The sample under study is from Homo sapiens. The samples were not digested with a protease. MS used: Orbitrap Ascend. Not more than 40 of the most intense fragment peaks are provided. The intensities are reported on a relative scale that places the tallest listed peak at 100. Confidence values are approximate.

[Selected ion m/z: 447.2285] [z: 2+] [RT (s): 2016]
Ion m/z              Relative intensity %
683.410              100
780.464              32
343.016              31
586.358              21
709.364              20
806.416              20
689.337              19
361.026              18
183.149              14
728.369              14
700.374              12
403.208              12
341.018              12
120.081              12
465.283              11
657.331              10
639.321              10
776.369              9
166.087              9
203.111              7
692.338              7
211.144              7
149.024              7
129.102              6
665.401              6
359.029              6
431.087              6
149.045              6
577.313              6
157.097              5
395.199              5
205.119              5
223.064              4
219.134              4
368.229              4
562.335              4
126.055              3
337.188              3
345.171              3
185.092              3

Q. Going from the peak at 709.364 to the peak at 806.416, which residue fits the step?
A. The match is proline (P): gap 97.052, residue mass 97.053.

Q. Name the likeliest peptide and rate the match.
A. {"SPSRFNSV": "98%"}

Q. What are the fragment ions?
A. 709.364 -> y6; 806.416 -> y7; 689.337 -> b6; 120.081 -> imm F; 776.369 -> b7; 692.338 -> y6-NH3; 157.097 -> a2; 395.199 -> y7-NH3++; 205.119 -> y2; 345.171 -> b6++; 185.092 -> b2